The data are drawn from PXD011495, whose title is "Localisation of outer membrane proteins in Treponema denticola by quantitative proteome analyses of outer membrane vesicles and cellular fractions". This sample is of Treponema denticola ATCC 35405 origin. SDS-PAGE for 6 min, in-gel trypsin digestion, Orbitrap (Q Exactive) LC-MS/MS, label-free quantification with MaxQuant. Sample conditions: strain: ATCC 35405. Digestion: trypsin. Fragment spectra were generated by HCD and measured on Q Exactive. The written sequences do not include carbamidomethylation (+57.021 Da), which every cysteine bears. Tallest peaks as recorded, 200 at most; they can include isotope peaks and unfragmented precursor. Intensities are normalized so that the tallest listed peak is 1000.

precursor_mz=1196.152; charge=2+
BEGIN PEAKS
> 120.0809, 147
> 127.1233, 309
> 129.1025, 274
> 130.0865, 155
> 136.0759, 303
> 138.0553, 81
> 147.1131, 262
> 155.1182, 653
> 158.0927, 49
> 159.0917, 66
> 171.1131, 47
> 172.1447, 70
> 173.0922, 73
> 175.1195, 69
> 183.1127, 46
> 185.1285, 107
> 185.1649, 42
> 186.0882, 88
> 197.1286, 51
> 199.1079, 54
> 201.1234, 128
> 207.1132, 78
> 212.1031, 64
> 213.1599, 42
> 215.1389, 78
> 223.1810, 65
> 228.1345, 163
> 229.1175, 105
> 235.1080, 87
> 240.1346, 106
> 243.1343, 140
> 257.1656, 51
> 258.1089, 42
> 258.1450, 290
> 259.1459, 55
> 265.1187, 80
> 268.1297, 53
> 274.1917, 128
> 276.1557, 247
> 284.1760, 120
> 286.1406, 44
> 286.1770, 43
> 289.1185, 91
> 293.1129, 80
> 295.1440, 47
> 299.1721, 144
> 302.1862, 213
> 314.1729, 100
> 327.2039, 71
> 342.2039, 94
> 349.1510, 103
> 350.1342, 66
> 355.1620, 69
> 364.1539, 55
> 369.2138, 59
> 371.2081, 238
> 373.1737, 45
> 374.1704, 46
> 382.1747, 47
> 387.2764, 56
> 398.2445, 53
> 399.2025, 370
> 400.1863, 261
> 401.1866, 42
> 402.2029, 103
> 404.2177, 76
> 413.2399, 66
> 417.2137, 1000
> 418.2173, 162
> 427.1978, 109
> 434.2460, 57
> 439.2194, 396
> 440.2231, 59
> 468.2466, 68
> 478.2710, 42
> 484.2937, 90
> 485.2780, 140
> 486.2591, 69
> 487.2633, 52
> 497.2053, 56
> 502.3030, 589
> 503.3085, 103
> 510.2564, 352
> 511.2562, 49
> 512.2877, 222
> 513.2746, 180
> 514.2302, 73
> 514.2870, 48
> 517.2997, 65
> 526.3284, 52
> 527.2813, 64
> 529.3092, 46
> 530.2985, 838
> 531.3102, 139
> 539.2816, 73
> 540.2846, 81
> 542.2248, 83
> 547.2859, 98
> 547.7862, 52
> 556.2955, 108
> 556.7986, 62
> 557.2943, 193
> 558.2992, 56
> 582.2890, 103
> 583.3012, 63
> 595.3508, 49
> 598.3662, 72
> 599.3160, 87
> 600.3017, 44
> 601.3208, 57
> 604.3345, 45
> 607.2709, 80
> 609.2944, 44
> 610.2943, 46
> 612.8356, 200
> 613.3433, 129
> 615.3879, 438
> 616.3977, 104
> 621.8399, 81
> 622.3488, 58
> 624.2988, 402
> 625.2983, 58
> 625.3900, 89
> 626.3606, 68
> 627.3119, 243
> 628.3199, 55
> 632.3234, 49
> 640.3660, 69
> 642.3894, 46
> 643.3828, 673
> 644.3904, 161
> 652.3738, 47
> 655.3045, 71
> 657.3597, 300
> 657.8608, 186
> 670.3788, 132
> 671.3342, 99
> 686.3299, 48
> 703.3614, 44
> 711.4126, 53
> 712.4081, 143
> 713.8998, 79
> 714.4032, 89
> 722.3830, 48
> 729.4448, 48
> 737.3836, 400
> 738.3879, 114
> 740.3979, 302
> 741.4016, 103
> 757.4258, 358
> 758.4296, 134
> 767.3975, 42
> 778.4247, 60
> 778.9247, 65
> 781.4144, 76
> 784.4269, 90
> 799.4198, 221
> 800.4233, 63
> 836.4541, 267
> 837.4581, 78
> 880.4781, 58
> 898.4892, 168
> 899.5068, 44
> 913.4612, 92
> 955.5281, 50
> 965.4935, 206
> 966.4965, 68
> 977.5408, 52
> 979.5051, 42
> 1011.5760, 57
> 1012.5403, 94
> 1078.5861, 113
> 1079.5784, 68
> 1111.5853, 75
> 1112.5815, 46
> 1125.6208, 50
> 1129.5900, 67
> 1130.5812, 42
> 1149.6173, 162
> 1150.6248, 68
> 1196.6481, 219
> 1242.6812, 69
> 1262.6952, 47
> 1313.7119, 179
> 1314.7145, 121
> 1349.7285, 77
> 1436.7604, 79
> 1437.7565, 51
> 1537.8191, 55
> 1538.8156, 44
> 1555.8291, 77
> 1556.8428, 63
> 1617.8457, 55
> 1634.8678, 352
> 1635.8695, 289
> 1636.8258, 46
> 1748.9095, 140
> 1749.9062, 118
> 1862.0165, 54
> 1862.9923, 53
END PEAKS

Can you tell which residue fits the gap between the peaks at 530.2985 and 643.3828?
They sit 113.0843 apart, and that matches leucine or isoleucine (L/I) (residue mass 113.0841).

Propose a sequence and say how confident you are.
(+26)-KFDIINPTSSLALEVLNAYEK (90%)

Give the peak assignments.
147.1131 y1, 276.1557 y2, 439.2194 y3, 510.2564 y4, 624.2988 y5, 737.3836 y6, 836.4541 y7, 965.4935 y8, 1078.5861 y9, 1149.6173 y10, 1262.6952 y11, 1349.7285 y12, 1436.7604 y13, 1537.8191 y14, 1634.8678 y15, 1748.9095 y16, 155.1182 b1, 302.1862 b2, 417.2137 b3, 530.2985 b4, 643.3828 b5, 757.4258 b6, 955.5281 b8, 1129.5900 b10, 1242.6812 b11, 621.8399 b11^2, 1313.7119 b12, 657.3597 b12^2, 713.8998 b13^2, 1555.8291 b14, 778.4247 b14^2, 129.1025 y1-H2O, 130.0865 y1-NH3, 258.1450 y2-H2O, 607.2709 y5-NH3, 1617.8457 y15-NH3, 284.1760 b2-H2O, 399.2025 b3-H2O, 400.1863 b3-NH3, 512.2877 b4-H2O, 513.2746 b4-NH3, 626.3606 b5-NH3, 740.3979 b6-NH3, 1111.5853 b10-H2O, 556.2955 b10-H2O^2, 612.8356 b11-H2O^2, 127.1233 a1, 274.1917 a2, 502.3030 a4, 615.3879 a5, 158.0927 internal NA-CO, 171.1131 internal PT-CO, 183.1127 internal SL-H2O, 185.1285 internal LA, 185.1649 internal VL-CO, 186.0882 internal NA, 199.1079 internal PT, 201.1234 internal SL, 207.1132 internal AY-CO, 212.1031 internal NP, 213.1599 internal VL, 215.1389 internal LE-CO, 228.1345 internal IN, 229.1175 internal DI, 235.1080 internal AY, 243.1343 internal LE, 265.1187 internal YE-CO, 268.1297 internal PTS-H2O, 286.1406 internal PTS, 293.1129 internal YE, 299.1721 internal LNA, 314.1729 internal ALE, 327.2039 internal VLN, 342.2039 internal DII, 349.1510 internal NAY, 364.1539 internal AYE, 373.1737 internal PTSS, 413.2399 internal ALEV, 486.2591 internal PTSSL, 557.2943 internal PTSSLA, 120.0809 Imm-F, 136.0759 Imm-Y, 259.1459 y2-H2O 13C, 401.1866 b3-NH3 13C, 418.2173 b3 13C, 440.2231 y3 13C, 503.3085 a4 13C, 511.2562 y4 13C, 556.7986 b10-H2O^2 13C, 558.2992 internal PTSSLA 13C, 625.2983 y5 13C, 644.3904 b5 13C, 657.8608 b12^2 13C, 714.4032 b13^2 13C, 738.3879 y6 13C, 741.4016 b6-NH3 13C, 758.4296 b6 13C, 778.9247 b14^2 13C, 837.4581 y7 13C, 966.4965 y8 13C, 1112.5815 b10-H2O 13C, 1150.6248 y10 13C, 1314.7145 b12 13C, 1437.7565 y13 13C, 1538.8156 y14 13C, 1556.8428 b14 13C, 1635.8695 y15 13C, 1749.9062 y16 13C

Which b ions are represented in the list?
b1, b2, b3, b4, b5, b6, b8, b10, b11, b12, b13 and b14.